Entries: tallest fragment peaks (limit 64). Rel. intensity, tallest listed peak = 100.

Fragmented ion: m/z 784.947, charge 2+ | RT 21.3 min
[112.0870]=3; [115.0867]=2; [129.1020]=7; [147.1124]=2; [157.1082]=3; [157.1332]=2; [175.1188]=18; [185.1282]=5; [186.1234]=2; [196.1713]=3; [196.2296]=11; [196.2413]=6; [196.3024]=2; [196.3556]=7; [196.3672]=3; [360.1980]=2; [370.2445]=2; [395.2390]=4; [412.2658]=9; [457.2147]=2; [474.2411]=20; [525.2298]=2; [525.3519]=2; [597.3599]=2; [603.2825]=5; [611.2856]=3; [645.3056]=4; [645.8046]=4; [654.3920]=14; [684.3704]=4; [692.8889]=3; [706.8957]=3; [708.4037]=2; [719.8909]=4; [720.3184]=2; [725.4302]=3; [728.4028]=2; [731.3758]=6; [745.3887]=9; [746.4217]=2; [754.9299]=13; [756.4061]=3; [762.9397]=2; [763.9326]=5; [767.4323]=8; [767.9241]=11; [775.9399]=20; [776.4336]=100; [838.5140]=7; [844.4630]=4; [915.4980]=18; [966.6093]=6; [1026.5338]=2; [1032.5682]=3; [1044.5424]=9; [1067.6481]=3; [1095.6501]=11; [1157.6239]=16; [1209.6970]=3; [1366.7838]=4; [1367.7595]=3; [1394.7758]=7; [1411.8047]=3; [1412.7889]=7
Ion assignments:
ion	m/z
y1 +R	175.1188
y4 +GGA	360.1980
y5 +N	474.2411
y6 +E	603.2825
y7 +K	731.3758
y8 +L	844.4630
y9 +A	915.4980
y10 +E	1044.5424
y11 +L	1157.6239
y13²⁺ +AR	692.8889
y14²⁺ +A	728.4028
b2 +LA	185.1282
b4 +AR	412.2658
b5 +L	525.3519
b6 +E	654.3920
b7 +A	725.4302
b8 +L	838.5140
b9 +K	966.6093
b10 +E	1095.6501
b11 +N	1209.6970
b14 +GGA	1394.7758
y1-H2O	157.1082
y5-NH3	457.2147
y10-H2O	1026.5338
y13-NH3²⁺	684.3704
y14-NH3²⁺	719.8909
b4-NH3	395.2390
b7-NH3	708.4037
a2	157.1332
a14	1366.7838
prec-H2O²⁺	775.9399
prec-NH3²⁺	776.4336
Imm-R-NH3	112.0870
Peptide matches: {"LAARLEALKENGGAR": "99%"}
Modifications: none | Formula: C66H117N23O21 | Matched intensity: 70% | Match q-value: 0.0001 | Protein's organism: Homo sapiens | Observed mass: 1567.879 Da | Residues the ladder does not order: A3-R4, G12-A14

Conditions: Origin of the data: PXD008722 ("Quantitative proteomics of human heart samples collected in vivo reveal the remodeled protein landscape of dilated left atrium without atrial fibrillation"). Sampled organism(s): Homo sapiens. Protease used: trypsin. Run on Q Exactive, fragmented with HCD.